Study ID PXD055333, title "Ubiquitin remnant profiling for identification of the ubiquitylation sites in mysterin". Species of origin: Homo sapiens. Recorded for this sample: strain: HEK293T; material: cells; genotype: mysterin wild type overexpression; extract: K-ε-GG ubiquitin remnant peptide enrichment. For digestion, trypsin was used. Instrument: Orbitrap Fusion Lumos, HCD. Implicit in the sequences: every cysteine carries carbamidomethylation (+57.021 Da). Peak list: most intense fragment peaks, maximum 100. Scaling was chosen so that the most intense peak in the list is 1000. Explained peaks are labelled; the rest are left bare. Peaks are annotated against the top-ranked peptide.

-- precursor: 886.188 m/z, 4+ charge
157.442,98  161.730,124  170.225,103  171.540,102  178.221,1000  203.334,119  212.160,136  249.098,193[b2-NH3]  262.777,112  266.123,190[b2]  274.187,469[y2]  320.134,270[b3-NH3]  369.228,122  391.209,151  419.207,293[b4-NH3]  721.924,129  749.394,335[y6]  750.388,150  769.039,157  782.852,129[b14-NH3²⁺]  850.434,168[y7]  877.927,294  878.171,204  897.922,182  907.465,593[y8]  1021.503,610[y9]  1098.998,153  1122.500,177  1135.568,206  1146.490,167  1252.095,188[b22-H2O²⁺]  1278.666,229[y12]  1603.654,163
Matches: {"QHAVINYDASTDEHLVK(+114.04)DLGSLNGTFVNDVR": "60%"}
Measured neutral mass: 3540.723 Da